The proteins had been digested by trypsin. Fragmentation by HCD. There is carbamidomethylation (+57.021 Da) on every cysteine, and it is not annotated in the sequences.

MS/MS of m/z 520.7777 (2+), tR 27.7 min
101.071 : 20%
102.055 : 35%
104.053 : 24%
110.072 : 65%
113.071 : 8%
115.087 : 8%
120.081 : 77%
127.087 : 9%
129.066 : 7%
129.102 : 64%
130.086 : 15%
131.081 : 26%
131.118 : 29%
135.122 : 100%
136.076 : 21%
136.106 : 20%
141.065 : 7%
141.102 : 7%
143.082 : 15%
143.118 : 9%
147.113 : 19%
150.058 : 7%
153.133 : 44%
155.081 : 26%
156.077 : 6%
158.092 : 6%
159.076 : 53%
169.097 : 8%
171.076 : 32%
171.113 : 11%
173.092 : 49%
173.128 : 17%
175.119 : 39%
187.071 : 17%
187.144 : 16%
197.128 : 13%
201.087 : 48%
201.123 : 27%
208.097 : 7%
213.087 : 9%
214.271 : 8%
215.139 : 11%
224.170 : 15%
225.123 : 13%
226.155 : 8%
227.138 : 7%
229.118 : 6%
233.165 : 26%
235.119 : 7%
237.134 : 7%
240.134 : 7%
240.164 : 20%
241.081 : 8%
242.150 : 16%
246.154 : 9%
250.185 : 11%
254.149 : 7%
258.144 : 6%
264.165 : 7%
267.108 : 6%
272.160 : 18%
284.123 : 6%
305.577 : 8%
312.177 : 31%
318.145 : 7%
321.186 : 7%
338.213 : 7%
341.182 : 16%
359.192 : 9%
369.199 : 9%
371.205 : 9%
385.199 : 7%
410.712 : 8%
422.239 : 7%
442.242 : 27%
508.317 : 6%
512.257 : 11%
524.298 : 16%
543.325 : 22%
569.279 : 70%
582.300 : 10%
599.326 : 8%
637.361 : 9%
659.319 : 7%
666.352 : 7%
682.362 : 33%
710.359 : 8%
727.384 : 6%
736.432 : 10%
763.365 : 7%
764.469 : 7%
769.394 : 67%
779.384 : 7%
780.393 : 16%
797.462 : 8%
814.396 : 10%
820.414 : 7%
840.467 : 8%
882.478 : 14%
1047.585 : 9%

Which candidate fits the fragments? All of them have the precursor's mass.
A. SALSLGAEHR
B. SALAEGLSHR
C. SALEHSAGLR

A, sequence SALSLGAEHR. Matched ions (b and y): 11 for A, 7 for B and 6 for C.

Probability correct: 99%
Interpreted peaks: 569.279 y5, 769.394 y7, 110.072 imm. H, 159.076 b2, 175.119 y1, 102.055 imm. E, 682.362 y6, 312.177 y2, 131.081 a2, 272.160 b3, 242.150 internal LGA, 341.182 b4-H2O, 882.478 y8, 512.257 y4, 359.192 b4, 254.149 b3-H2O, 141.065 b2-H2O, 240.134 internal SLG-H2O, 385.199 y7²⁺, 258.144 internal SLG, 158.092 y1-NH3